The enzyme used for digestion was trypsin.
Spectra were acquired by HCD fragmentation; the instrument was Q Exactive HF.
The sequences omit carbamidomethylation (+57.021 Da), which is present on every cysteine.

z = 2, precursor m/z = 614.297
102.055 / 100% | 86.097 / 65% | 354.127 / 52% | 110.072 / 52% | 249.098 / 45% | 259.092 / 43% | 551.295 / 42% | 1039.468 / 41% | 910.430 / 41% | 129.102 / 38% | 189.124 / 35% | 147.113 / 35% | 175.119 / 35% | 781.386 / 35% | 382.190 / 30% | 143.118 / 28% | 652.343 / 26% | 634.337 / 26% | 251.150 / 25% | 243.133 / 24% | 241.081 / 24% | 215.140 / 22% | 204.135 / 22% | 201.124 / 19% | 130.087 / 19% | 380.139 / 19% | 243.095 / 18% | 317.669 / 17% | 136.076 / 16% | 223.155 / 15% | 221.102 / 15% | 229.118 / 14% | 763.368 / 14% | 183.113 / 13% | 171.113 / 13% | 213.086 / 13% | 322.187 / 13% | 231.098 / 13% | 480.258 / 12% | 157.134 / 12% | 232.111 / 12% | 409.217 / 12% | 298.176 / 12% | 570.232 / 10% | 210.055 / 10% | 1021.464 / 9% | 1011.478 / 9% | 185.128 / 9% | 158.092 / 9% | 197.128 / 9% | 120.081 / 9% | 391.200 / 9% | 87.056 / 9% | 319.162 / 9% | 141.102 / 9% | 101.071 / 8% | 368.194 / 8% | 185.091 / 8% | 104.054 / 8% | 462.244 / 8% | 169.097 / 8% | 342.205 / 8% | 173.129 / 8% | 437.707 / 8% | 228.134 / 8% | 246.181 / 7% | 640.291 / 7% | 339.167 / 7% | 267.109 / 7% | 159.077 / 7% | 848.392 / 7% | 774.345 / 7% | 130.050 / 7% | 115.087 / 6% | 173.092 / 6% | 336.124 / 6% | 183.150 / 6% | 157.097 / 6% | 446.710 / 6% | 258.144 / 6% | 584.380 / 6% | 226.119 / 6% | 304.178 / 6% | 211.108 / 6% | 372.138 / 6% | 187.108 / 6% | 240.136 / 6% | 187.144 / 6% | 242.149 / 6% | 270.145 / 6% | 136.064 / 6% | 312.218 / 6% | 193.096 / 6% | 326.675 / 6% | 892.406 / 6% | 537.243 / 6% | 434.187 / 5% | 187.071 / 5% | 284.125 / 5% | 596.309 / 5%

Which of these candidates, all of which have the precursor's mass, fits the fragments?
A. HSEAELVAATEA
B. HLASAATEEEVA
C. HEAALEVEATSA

B, peptide HLASAATEEEVA. The b and y ions that match come to 0 for A, 12 for B and 1 for C.

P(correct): 99%
Peak labels: immonium L/I (86.10), immonium E (102.06), immonium H (110.07), y2-H2O (171.11), y2 (189.12), a2 (223.16), b2 (251.15), b3-H2O (304.18), b7-H2O²⁺ (317.67), b3 (322.19), b7²⁺ (326.68), b8-H2O²⁺ (382.19), b8²⁺ (391.20), b4 (409.22), b9-H2O²⁺ (446.71), b5-H2O (462.24), b5 (480.26), b6 (551.30), b7-H2O (634.34), b7 (652.34), b8-H2O (763.37), b8 (781.39), b9 (910.43), a10 (1011.48), b10-H2O (1021.46), b10 (1039.47)